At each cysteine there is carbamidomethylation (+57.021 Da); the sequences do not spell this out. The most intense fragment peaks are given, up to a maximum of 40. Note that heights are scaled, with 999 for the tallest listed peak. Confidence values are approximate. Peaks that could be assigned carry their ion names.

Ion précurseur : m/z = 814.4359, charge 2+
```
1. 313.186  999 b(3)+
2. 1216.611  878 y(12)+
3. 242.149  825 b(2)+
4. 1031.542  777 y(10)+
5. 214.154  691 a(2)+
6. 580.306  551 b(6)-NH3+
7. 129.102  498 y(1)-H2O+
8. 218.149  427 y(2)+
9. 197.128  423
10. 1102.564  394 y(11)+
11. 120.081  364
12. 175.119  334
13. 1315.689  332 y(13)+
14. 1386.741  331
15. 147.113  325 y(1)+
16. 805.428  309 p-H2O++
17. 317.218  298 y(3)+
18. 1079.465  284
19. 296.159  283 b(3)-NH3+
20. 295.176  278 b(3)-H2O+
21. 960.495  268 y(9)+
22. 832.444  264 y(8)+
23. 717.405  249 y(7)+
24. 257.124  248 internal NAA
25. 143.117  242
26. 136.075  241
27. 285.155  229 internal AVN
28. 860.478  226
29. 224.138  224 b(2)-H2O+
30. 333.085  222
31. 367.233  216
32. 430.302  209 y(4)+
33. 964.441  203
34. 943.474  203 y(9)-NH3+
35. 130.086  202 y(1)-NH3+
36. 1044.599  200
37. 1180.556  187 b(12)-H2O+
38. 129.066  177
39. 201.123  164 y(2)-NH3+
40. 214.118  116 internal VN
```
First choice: QLAVNAAQDATDIVAK
Certainty: high
Not ruled out: none close
Modified residues: none | Chemical formula: C69H118N20O25 | Precursor error: -0.3 ppm | Bonds covered: 12 of 15 | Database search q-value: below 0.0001 | Precursor neutral mass: 1626.857 Da | Residues whose order the peaks leave open: Q1-L2, A10-D12

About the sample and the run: Organism: Phaeocystis antarctica. Proteolytic enzyme: trypsin. Measurements were performed with Q Exactive as the instrument.